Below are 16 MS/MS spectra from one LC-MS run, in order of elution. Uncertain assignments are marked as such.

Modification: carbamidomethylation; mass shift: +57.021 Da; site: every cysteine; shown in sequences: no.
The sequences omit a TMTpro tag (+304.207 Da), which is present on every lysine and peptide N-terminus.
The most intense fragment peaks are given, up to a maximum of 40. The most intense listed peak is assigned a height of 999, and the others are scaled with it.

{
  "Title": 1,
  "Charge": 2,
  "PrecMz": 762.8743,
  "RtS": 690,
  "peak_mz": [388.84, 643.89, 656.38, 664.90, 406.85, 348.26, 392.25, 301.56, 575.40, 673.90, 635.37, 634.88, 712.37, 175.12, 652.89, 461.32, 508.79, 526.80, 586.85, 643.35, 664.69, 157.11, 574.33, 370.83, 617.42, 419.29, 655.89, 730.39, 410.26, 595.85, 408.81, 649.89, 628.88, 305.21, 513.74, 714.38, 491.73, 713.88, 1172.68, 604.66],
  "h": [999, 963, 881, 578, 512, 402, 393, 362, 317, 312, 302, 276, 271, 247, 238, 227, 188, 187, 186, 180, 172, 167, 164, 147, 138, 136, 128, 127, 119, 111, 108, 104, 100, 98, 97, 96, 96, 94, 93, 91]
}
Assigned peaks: 175.12: y1+; 574.33: y6+; 461.32: b1+; 617.42: b2+; 157.11: y1-H2O+; 643.35: y7-H3PO4+; 713.88: precursor-H3PO4++; 305.21: intact tag; 714.38: precursor-H3PO4++ isotope
Candidate: RRS[Phospho]S[Phospho]AASLGR (likely, 80%); RRS[Phospho]SAAS[Phospho]LGR (long shot, 10%)
The peaks do not settle the modification site.

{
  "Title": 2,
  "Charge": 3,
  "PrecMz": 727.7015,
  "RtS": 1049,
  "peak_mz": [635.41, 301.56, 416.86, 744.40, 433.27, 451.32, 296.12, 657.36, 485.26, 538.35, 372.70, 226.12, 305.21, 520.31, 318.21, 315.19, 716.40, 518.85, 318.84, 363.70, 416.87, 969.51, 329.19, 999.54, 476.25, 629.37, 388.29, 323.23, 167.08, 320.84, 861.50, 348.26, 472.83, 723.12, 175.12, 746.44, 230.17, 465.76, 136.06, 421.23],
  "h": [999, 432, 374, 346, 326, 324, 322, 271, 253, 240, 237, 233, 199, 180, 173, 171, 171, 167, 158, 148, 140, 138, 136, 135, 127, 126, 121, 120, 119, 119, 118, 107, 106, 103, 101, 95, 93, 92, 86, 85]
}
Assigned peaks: 451.32: y1+; 538.35: y2+; 635.41: y3+; 318.21: y3++; 861.50: y5+; 433.27: b1+; 520.31: b2+; 657.36: b3+; 329.19: b3++; 744.40: b4+; 372.70: b4++; 421.23: b5++; 969.51: b6+; 485.26: b6++; 746.44: y4-H2O+; 465.76: y6-H3PO4++; 363.70: b4-H2O++; 476.25: b6-H2O++; 629.37: a3+; 716.40: a4+; 226.12: int(PQ); 305.21: intact tag
Candidate: QSHSPQPSS[Phospho]PEPSK (very likely, 90%); QSHSPQPS[Phospho]SPEPSK (long shot, 5%)
The peaks do not settle the modification site.
Bonds covered: 10 of 13

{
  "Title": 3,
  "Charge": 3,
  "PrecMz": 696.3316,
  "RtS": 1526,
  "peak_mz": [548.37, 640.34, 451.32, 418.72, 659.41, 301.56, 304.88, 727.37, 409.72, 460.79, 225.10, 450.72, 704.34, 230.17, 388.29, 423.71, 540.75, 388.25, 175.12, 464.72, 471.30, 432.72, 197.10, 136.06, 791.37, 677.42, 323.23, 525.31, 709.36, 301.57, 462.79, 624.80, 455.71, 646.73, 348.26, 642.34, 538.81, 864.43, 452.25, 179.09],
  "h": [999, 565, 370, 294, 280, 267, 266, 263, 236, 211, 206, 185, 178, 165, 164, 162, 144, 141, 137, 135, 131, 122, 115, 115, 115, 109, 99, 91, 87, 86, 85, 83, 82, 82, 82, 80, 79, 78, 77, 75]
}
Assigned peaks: 451.32: y1+; 548.37: y2+; 677.42: y3+; 452.25: b1+; 704.34: b3+; 791.37: b4+; 464.72: b5++; 659.41: y3-H2O+; 525.31: b2-CH4SO+; 640.34: b3-CH4SO+; 727.37: b4-CH4SO+; 864.43: b5-CH4SO+; 455.71: b5-H2O++
Candidate: M[Oxidation]HDSHLS[Phospho]SDEPK (toss-up, 50%); M[Oxidation]HDSHLSS[Phospho]DEPK (toss-up, 45%)
The peaks do not settle the modification site.

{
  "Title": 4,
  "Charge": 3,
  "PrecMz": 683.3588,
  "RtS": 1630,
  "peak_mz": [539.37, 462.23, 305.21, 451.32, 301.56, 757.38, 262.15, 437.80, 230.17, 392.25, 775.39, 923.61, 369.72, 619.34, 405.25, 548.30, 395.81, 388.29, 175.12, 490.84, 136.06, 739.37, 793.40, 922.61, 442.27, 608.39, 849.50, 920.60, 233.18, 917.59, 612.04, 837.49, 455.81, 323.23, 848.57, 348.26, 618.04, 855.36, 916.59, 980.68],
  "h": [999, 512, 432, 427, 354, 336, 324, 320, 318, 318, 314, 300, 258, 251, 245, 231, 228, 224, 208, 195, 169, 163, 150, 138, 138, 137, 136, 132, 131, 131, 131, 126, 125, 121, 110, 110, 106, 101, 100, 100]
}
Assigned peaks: 451.32: y1+; 980.68: y3+; 490.84: y3++; 539.37: y4++; 392.25: b1+; 548.30: b3-H3PO4+; 619.34: b4-H3PO4+; 305.21: intact tag
Candidate: SSS[Phospho]ASS[Phospho]PPKK (toss-up, 45%); SS[Phospho]SASS[Phospho]PPKK (long shot, 25%); SSSAS[Phospho]S[Phospho]PPKK (long shot, 15%); SSS[Phospho]AS[Phospho]SPPKK (long shot, 10%)
The peaks do not settle the modification site.

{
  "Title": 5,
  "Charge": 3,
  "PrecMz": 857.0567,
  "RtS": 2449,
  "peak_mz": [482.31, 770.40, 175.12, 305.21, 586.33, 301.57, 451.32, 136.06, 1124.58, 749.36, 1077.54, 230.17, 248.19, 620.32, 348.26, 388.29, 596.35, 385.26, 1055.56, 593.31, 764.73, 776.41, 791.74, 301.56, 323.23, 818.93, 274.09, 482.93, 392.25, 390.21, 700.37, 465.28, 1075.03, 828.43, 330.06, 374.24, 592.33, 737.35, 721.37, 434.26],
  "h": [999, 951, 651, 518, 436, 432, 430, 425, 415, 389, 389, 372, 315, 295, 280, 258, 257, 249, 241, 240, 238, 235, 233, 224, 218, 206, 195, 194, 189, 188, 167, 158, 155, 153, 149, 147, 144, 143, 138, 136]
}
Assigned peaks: 175.12: y1+; 390.21: y3+; 586.33: y5+; 700.37: y6+; 828.43: y7+; 1055.56: y9+; 392.25: b1+; 1124.58: y10-H3PO4+; 818.93: y14-H3PO4++; 737.35: b4-H3PO4+; 305.21: intact tag
Candidate: SM[Oxidation]ES[Phospho]LRQDS[Phospho]LNQNPVSQR (likely, 80%); S[Phospho]M[Oxidation]ESLRQDS[Phospho]LNQNPVSQR (long shot, 15%)
The peaks do not settle the modification site.

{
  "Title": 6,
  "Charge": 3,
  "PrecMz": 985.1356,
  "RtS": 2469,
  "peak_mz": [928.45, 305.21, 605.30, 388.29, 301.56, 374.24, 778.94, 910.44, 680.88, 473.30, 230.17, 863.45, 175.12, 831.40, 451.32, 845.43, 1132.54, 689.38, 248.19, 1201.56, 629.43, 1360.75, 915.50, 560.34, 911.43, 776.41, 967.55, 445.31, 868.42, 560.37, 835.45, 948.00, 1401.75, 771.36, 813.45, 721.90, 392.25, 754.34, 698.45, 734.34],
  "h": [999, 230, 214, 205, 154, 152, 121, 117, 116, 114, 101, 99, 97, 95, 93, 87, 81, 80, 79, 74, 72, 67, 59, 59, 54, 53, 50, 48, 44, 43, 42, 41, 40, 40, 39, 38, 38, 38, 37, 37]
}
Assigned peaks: 175.12: y1+; 605.30: y7+; 734.34: y8+; 831.40: y9+; 928.45: y10+; 1360.75: y11+; 680.88: y11++; 778.94: y13++; 392.25: b1+; 910.44: y10-H2O+; 911.43: y10-NH3+; 721.90: y12-NH3++; 813.45: y14-H3PO4++; 948.00: y17-H3PO4++; 473.30: b2-H2O+; 560.34: b3-H3PO4+; 689.38: b4-H3PO4+; 776.41: b5-H3PO4+; 863.45: b6-H3PO4+; 1132.54: b9-H3PO4+; 629.43: int(PVK); 305.21: intact tag
Candidate: SVS[Phospho]ESSPGDS[Phospho]PVKPPEGSSGAAR (toss-up, 50%); S[Phospho]VSESSPGDS[Phospho]PVKPPEGSSGAAR (long shot, 35%); SVSESS[Phospho]PGDS[Phospho]PVKPPEGSSGAAR (long shot, 10%)
The peaks do not settle the modification site.

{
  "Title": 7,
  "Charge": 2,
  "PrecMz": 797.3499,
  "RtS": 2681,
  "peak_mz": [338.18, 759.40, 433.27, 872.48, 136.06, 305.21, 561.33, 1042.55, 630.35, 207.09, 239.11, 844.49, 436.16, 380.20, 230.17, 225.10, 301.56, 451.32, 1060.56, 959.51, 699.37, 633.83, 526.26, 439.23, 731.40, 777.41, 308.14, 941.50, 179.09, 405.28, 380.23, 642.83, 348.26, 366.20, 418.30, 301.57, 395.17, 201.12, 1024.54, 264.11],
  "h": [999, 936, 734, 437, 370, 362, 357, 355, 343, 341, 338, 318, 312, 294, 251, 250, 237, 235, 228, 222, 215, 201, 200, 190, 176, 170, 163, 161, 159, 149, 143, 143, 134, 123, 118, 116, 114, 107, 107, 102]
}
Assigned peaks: 436.16: y3+; 433.27: b1+; 561.33: b2+; 201.12: y2-H3PO4+; 338.18: y3-H3PO4+; 439.23: y4-H3PO4+; 526.26: y5-H3PO4+; 630.35: b3-H3PO4+; 759.40: b4-H3PO4+; 872.48: b5-H3PO4+; 959.51: b6-H3PO4+; 1060.56: b7-H3PO4+; 405.28: a1+; 239.11: int(TH); 305.21: intact tag
Candidate: QQS[Phospho]EISTHS[Phospho]I (near certain, 99%)
Bonds covered: 3 of 9

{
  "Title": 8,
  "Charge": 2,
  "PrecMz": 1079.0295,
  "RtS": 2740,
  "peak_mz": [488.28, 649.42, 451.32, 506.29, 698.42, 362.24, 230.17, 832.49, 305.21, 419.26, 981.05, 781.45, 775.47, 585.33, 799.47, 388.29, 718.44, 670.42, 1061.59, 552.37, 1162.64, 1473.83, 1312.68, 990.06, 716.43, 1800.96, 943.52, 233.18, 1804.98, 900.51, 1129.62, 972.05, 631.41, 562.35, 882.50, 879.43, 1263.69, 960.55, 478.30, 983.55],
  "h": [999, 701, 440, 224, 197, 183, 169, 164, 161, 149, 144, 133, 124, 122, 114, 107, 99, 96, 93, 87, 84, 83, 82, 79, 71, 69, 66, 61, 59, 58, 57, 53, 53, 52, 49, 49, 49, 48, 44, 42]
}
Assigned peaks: 451.32: y1+; 552.37: y2+; 649.42: y3+; 362.24: b1+; 419.26: b2+; 631.41: y3-H2O+; 718.44: y4-H3PO4+; 775.47: y5-H3PO4+; 832.49: y6-H3PO4+; 960.55: y7-H3PO4+; 1061.59: y8-H3PO4+; 1162.64: y9-H3PO4+; 1263.69: y10-H3PO4+; 1473.83: y12-H3PO4+; 488.28: b3-H3PO4+; 585.33: b4-H3PO4+; 698.42: b5-H3PO4+; 799.47: b6-H3PO4+; 879.43: b6-H2O+; 900.51: b7-H3PO4+; 1129.62: b9-H3PO4+; 305.21: intact tag
Candidate: GGS[Phospho]PLTTTQGGS[Phospho]PTK (near certain, 99%)
Bonds covered: 5 of 14

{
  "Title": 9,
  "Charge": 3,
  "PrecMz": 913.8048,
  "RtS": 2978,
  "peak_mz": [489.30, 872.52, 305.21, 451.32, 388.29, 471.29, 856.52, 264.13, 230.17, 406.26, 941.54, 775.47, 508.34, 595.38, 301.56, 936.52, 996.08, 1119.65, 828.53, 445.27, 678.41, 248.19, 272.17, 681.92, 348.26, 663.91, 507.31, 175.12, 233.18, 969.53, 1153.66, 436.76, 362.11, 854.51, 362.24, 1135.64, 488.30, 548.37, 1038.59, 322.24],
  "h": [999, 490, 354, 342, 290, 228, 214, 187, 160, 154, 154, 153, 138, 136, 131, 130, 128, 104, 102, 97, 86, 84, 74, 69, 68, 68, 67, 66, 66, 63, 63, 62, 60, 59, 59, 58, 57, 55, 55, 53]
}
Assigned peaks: 451.32: y1+; 508.34: y2+; 595.38: y3+; 936.52: y6+; 406.26: b1+; 507.31: b2+; 678.41: y4-CH4SO+; 775.47: y5-CH4SO+; 872.52: y6-CH4SO+; 489.30: b2-H2O+; 362.11: int(PPS[Phospho]); 305.21: intact tag
Candidate: TTPPT[Phospho]QKPPS[Phospho]PPM[Oxidation]SGK (likely, 65%); TT[Phospho]PPTQKPPS[Phospho]PPM[Oxidation]SGK (long shot, 20%)
The peaks do not settle the modification site.

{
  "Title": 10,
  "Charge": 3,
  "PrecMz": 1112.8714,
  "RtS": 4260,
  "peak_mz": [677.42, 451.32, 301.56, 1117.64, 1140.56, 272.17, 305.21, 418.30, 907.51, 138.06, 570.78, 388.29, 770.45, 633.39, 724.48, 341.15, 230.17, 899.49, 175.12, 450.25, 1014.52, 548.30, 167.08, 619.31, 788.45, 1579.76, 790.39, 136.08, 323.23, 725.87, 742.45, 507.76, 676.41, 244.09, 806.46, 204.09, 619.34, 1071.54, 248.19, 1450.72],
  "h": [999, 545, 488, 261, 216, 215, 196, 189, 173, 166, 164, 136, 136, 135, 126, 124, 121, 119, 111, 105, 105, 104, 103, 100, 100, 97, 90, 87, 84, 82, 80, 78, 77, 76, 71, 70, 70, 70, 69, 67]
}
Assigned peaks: 451.32: y1+; 677.42: y3+; 806.46: y4+; 907.51: y5+; 1117.64: y7+; 418.30: b1+; 633.39: b3+; 770.45: b4+; 899.49: b5+; 450.25: b5++; 1014.52: b6+; 507.76: b6++; 1071.54: b7+; 788.45: y4-H2O+; 1140.56: b8-H3PO4+; 570.78: b8-H3PO4++; 619.31: b9-H3PO4++; 1450.72: b11-H3PO4+; 725.87: b11-H3PO4++; 1579.76: b12-H3PO4+; 790.39: b12-H3PO4++; 742.45: a4+; 244.09: int(NE); 341.15: int(NEP); 305.21: intact tag
Candidate: ITNHEDGS[Phospho]PVNEPNETTPLTEPEK (very likely, 90%)
Bonds covered: 11 of 23

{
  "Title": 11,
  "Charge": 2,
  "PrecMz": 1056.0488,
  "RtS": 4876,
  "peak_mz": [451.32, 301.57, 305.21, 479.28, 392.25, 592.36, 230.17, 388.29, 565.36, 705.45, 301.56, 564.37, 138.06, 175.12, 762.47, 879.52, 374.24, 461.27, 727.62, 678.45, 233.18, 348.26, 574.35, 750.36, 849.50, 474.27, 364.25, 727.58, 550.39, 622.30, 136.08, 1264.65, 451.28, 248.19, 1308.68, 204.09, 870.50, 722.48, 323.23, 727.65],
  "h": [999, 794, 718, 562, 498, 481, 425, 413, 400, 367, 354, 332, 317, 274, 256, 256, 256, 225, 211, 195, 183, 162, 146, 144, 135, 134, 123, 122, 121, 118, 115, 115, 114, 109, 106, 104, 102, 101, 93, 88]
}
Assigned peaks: 451.32: y1+; 565.36: y2+; 678.45: y3+; 879.52: y5+; 392.25: b1+; 479.28: b2+; 592.36: b3+; 705.45: b4+; 762.47: b5+; 849.50: b6+; 1308.68: y10-H3PO4+; 461.27: b2-H2O+; 574.35: b3-H2O+; 364.25: a1+; 451.28: a2+; 564.37: a3+; 305.21: intact tag
Candidate: SSLLGSTS[Phospho]DSNLNK (toss-up, 50%); SSLLGST[Phospho]SDSNLNK (toss-up, 40%)
The peaks do not settle the modification site.

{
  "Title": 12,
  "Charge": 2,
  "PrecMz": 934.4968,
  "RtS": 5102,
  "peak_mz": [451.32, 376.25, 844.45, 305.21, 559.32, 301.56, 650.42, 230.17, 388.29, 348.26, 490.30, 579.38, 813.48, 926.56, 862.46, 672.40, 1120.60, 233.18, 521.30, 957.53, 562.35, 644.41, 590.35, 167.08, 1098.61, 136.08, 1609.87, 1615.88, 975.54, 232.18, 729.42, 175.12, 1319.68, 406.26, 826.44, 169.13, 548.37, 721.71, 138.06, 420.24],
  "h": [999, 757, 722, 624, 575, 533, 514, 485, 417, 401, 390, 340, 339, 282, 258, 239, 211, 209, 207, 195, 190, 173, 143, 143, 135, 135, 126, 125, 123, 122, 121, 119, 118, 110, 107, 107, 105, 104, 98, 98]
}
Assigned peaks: 451.32: y1+; 579.38: y2+; 650.42: y3+; 813.48: y4+; 926.56: y5+; 521.30: y6++; 1098.61: y7+; 376.25: b1+; 490.30: b2+; 562.35: y2-NH3+; 559.32: b3-H3PO4+; 672.40: b4-H3PO4+; 729.42: b5-H3PO4+; 844.45: b6-H3PO4+; 957.53: b7-H3PO4+; 1120.60: b8-H3PO4+; 1319.68: b10-H3PO4+; 348.26: a1+; 136.08: imm(Y); 305.21: intact tag
Candidate: ANS[Phospho]LGDLYAQK (near certain, 99%)
Bonds covered: 9 of 10

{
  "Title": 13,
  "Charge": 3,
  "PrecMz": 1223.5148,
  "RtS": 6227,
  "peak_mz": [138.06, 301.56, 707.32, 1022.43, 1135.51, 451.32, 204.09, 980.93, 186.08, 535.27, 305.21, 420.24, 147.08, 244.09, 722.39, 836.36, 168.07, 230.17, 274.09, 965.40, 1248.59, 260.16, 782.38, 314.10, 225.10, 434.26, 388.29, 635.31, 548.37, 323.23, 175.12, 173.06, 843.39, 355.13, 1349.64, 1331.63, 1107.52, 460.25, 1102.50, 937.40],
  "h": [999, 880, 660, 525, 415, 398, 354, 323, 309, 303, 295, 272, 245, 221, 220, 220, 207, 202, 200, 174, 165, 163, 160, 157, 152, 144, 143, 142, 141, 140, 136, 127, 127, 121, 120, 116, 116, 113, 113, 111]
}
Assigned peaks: 147.08: y1+; 260.16: y2+; 420.24: b1+; 535.27: b2+; 707.32: b4+; 836.36: b5+; 965.40: b6+; 1022.43: b7+; 1135.51: b8+; 1248.59: b9+; 1349.64: b10+; 980.93: b15++; 1331.63: b10-H2O+; 937.40: a6+; 1107.52: a8+; 244.09: int(DGA); 305.21: intact tag
Candidate: DDGDEEGLLTHSEEELEHS[Phospho]QDTDAEDGALQ (toss-up, 50%); DDGDEEGLLTHSEEELEHSQDT[Phospho]DAEDGALQ (long shot, 35%); DDGDEEGLLTHS[Phospho]EEELEHSQDTDAEDGALQ (long shot, 5%)
The peaks do not settle the modification site.

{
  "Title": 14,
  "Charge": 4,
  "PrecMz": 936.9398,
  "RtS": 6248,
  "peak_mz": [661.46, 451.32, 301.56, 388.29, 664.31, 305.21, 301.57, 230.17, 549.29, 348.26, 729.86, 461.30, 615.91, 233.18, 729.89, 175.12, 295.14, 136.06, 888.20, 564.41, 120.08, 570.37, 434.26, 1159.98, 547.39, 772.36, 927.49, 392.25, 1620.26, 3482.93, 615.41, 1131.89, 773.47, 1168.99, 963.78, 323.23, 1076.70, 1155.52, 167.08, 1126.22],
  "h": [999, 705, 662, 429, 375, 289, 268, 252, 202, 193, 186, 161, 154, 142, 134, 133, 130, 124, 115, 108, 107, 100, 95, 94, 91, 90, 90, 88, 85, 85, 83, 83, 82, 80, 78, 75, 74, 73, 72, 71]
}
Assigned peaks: 451.32: y1+; 564.41: y2+; 661.46: y3+; 547.39: y4++; 615.91: y5++; 773.47: y8++; 434.26: b1+; 549.29: b2+; 664.31: b3+; 1155.52: b8+; 772.36: b11-H3PO4++; 570.37: int(HK); 120.08: imm(F); 305.21: intact tag
Candidate: EDDGTFGEYRS[Phospho]FES[Phospho]DAEDHKPLK (likely, 80%); EDDGTFGEY[Phospho]RS[Phospho]FESDAEDHKPLK (long shot, 5%); EDDGTFGEY[Phospho]RSFES[Phospho]DAEDHKPLK (long shot, 5%); EDDGT[Phospho]FGEYRSFES[Phospho]DAEDHKPLK (long shot, 5%)
The peaks do not settle the modification site.

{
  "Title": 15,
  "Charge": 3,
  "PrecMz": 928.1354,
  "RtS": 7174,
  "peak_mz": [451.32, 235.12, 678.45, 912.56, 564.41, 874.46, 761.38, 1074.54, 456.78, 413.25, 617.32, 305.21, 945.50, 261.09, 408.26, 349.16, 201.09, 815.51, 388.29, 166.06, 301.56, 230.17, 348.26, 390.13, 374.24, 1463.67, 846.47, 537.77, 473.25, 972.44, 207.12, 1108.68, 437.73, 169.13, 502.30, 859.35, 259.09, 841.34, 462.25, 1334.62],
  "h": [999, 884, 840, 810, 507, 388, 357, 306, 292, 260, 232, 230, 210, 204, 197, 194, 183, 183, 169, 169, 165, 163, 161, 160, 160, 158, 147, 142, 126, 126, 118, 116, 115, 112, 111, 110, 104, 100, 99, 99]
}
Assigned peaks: 451.32: y1+; 564.41: y2+; 678.45: y3+; 815.51: y4+; 408.26: y4++; 912.56: y5+; 456.78: y5++; 1108.68: y7+; 859.35: b5+; 972.44: b6+; 502.30: b2-H3PO4+; 617.32: b3-H3PO4+; 761.38: b5-H3PO4+; 841.34: b5-H2O+; 874.46: b6-H3PO4+; 945.50: b7-H3PO4+; 1074.54: b8-H3PO4+; 1334.62: b10-H3PO4+; 1463.67: b11-H3PO4+; 201.09: int(AE); 207.12: int(PH-CO); 235.12: int(PH); 259.09: int(EE); 261.09: int(EM); 349.16: int(PHN); 390.13: int(EME); 462.25: int(PHNI); 305.21: intact tag
Candidate: S[Phospho]QDSGIAEMEELPVPHNIK (near certain, 99%)
Bonds covered: 8 of 18

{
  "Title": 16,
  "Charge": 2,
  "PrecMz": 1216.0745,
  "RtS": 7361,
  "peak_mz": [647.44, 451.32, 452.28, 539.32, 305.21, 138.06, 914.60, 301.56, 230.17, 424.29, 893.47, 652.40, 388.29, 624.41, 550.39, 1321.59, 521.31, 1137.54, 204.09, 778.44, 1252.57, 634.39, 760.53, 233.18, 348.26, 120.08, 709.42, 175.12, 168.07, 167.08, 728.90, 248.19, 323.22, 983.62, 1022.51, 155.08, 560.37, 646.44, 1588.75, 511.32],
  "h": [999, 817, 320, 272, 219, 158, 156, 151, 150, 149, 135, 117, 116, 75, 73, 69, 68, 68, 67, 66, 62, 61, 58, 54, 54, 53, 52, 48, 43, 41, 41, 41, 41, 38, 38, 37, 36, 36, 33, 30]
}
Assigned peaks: 451.32: y1+; 550.39: y2+; 647.44: y3+; 760.53: y4+; 914.60: y6+; 452.28: b1+; 539.32: b2+; 652.40: b3+; 709.42: b4+; 983.62: y7-H3PO4+; 521.31: b2-H2O+; 634.39: b3-H2O+; 778.44: b5-H3PO4+; 893.47: b6-H3PO4+; 1022.51: b7-H3PO4+; 1137.54: b8-H3PO4+; 1252.57: b9-H3PO4+; 424.29: a1+; 511.32: a2+; 624.41: a3+; 155.08: int(PG); 120.08: imm(F); 305.21: intact tag
Candidate: FSIGS[Phospho]DEDDS[Phospho]PGLPVK (near certain, 99%)
Bonds covered: 9 of 15

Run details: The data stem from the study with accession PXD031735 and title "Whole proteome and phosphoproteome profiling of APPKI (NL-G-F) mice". Source species: Mus musculus. The sample: material: brain. Proteins were cut into peptides with trypsin. Which instrument and fragmentation? Q Exactive HF and HCD.